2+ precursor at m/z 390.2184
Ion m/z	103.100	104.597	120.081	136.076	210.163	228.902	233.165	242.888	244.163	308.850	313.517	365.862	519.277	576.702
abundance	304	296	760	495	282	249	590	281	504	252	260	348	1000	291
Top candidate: FISTSPK
Probability: 80%
Precursor neutral mass: 778.422 Da
Explained peaks: F immonium 120.081; a2 233.165; y2 244.163; y5 519.277

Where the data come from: Source species: Eubacterium maltosivorans. Recorded for this sample: material: cells; medium: basal medium with 2.5 g/L peptone and 2.5 g/L yeast extract; treatment: betaine; dose: 20 mM; time: late exponential phase. Peptides were produced with trypsin as the protease. Instrument = Orbitrap Exploris 480; fragmentation = HCD.